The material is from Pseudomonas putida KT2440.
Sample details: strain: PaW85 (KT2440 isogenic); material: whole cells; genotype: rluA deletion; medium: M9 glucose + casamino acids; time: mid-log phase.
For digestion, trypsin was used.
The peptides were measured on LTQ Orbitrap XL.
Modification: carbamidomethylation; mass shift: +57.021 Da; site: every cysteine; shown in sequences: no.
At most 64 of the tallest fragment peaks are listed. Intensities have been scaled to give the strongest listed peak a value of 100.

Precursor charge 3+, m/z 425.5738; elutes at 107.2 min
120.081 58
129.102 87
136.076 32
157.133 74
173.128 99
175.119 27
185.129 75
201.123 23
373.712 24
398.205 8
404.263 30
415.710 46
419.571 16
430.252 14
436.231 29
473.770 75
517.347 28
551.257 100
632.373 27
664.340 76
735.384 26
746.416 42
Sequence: QSISLNDLTRK
Reliability: secure
Runners-up: nothing close
Molecular formula: C53H95N17O19 | Precursor error: +0.4 ppm | Bonds covered: 6 of 10 | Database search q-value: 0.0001 | Taxon: Pseudomonas putida | Neutral mass: 1273.700 Da | Residues whose order the peaks leave open: Q1-I3, T9-K11
Fragment assignments:
- 404.263: y3
- 517.347: y4
- 632.373: y5
- 746.416: y6
- 373.712: y6++
- 430.252: y7++
- 473.770: y8++
- 129.102: y1-H2O
- 398.205: b4-H2O
- 419.571: precursor-H2O+++